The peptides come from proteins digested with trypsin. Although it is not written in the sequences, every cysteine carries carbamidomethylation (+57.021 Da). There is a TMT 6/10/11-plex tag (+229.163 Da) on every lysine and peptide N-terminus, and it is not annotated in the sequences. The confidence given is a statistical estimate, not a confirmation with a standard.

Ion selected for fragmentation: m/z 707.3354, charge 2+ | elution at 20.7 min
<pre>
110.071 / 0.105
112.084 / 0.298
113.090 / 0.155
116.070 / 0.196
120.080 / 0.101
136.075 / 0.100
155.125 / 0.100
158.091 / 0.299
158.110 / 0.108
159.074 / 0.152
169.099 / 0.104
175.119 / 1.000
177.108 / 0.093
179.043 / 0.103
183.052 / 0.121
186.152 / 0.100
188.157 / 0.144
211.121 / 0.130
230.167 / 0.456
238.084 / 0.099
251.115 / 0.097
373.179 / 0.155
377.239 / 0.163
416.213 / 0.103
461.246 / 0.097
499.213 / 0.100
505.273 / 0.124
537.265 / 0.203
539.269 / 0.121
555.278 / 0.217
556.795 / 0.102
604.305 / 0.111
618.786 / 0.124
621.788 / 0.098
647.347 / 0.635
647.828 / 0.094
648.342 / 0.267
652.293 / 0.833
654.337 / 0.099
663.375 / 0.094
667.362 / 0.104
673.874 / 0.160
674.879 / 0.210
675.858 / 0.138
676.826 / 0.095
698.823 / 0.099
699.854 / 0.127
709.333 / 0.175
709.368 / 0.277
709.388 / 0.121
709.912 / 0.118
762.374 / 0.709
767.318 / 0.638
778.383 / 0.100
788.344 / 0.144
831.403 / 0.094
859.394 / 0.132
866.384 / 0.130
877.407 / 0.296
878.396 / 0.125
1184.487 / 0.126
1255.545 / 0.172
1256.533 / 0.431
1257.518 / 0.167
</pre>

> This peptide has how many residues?
Residue count: 11.

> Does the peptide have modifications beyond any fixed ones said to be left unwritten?
The answer is yes: deamidation on N3.

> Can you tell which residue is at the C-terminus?
That is arginine (R).

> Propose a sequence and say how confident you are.
FCN[+0.9840]DVSAGSAR
How sure: secure, 99%

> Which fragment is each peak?
immonium F (120.080), y1-NH3 (158.091), y1 (175.119), cleaved tag (230.167), y4-NH3 (373.179), b1 (377.239), y5 (461.246), b2 (537.265), y7 (647.347), b3 (652.293), prec-NH3^2 (698.823), y8 (762.374), b4 (767.318), y9-H2O (859.394), b5 (866.384), y9 (877.407)

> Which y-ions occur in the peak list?
y1, y5, y7, y8 and y9.

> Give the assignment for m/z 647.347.
m/z 647.347 = y7; the last 7 residues (VSAGSAR), charge 1+.